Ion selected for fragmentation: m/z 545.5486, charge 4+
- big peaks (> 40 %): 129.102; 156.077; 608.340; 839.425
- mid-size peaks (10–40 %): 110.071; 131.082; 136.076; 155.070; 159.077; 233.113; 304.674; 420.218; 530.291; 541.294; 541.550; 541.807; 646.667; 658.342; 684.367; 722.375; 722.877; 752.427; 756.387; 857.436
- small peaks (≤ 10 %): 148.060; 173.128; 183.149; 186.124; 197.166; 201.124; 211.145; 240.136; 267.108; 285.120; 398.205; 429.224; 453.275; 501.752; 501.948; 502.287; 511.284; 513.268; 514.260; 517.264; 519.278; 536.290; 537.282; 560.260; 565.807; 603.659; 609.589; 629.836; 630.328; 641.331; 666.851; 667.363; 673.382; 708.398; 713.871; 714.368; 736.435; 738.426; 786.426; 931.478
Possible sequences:
  KIESHRHELQGQKPLLEH, confident
Modified residues: none | Source protein: Protein FAM114A2 (FAM114A2, Q9NRY5) | Measured neutral mass: 2178.165 Da | Order taken from the database: S4-L9
Peak annotations:
m/z 110.071: H immonium
m/z 156.077: y(1)+
m/z 267.108: y(2)-H2O+
m/z 285.120: y(2)+
m/z 304.674: y(5)++
m/z 398.205: y(3)+
m/z 511.284: y(4)+
m/z 536.290: int. RHEL
m/z 541.294: precursor-NH3++++
m/z 541.550: precursor-NH3++++ isotope
m/z 565.807: b(9)++
m/z 603.659: y(15)+++
m/z 608.340: y(5)+
m/z 629.836: b(10)++
m/z 646.667: y(16)+++
m/z 658.342: b(11)++
m/z 684.367: y(17)+++
m/z 713.871: b(12)-NH3++
m/z 714.368: b(12)-NH3++ isotope
m/z 722.375: b(12)++
m/z 722.877: b(12)++ isotope
m/z 736.435: y(6)+
m/z 786.426: b(13)++

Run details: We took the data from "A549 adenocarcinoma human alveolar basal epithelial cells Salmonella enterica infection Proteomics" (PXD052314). Organisms in this study: Escherichia coli and Homo sapiens. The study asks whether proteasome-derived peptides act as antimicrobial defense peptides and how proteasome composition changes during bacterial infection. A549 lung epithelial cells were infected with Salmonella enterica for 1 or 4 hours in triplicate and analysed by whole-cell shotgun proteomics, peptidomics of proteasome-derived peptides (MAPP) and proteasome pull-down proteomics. Sample details: strain: A549; material: cells. Sample preparation did not include digestion with a protease. Note that the data were acquired on Orbitrap Exploris 480 with HCD fragmentation.